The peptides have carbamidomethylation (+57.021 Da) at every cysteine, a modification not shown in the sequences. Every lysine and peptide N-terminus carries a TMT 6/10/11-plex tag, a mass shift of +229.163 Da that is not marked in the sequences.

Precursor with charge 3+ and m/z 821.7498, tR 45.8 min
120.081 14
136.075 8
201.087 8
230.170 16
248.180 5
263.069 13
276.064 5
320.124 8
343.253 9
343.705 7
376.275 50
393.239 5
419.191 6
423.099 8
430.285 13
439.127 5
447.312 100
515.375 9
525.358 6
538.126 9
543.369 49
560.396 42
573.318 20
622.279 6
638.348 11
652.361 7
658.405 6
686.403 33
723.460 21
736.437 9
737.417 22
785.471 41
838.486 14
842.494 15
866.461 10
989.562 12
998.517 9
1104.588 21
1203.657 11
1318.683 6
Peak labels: y2 at 447.312, y1 at 376.275, y3-NH3 at 543.369, y3 at 560.396, b5 at 785.471, b4 at 686.403, b8 at 1104.588, y4 at 723.460, b3 at 573.318, whole tag at 230.170, b6 at 842.494, imm(F) at 120.081, y5 at 838.486, y2-NH3 at 430.285, int. DM[Oxidation] at 263.069, b7 at 989.562, b9 at 1203.657, y6 at 998.517, int. DM[Oxidation]CD at 538.126, int. DM[Oxidation]C at 423.099, imm(Y) at 136.075, int. GFD at 320.124, a4 at 658.405, y8-NH3(2+) at 622.279, b10 at 1318.683, int. VGFD at 419.191, int. CD at 276.064, int. CDY at 439.127
Best hit: TNQIVGFDVDM[Oxidation]CDYIAK (99%)
Formula: C102[13C]8H173N23[15N]2O34S2
Error: +2.0 ppm
Explained intensity: 84%
Taxon: Oceanidesulfovibrio marinus
Observed mass: 2462.228 Da

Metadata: In terms of species, the sample is from Oceanidesulfovibrio marinus. For digestion, trypsin was used. Data were collected with HCD fragmentation on Q Exactive Plus.